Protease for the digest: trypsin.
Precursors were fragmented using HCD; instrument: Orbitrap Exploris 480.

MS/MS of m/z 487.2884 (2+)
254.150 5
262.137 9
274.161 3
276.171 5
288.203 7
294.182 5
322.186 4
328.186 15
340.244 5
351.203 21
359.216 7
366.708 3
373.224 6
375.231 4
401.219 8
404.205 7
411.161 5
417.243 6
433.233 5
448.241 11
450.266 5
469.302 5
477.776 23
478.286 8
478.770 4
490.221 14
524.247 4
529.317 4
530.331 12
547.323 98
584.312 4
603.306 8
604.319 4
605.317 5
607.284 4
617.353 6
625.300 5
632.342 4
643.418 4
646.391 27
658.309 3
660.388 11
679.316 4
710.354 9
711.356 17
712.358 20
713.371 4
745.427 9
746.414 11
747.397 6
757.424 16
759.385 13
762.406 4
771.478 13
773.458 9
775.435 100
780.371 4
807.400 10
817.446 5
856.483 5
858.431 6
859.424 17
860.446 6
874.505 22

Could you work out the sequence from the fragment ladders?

The precursor appears at m/z 487.2884 with charge 2+; its neutral mass is 972.562 Da.

Series: y; read from: C-terminus; start: water plus a proton (19.018):
y2 294.182: +275.164 = a gap consistent with F + K
y3 351.203: +57.021 = G
y4 450.266: +99.063 = V
y5 547.323: +97.057 = P
y6 646.391: +99.068 = V
y7 775.435: +129.044 = E
y8 874.505: +99.070 = V
Delta (MH+ - last y): 99.06 = V

What the steps support is VVEVPVG[275.164 Da]; they leave the rest open.

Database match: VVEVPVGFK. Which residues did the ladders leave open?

Gap 275.164 -> FK (275.163)
The whole peptide comes to 972.564 Da, against 972.562 measured.

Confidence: very high
Labelled peaks: 294.182 -> y2, 351.203 -> y3, 450.266 -> y4, 547.323 -> y5, 274.161 -> y5(2+), 646.391 -> y6, 775.435 -> y7, 874.505 -> y8, 328.186 -> b3, 276.171 -> y2-H2O, 757.424 -> y7-H2O, 856.483 -> y8-H2O, 478.286 -> prec-H2O(2+), 478.770 -> prec-NH3(2+), 254.150 -> internal-PVG, 401.219 -> internal-PVGF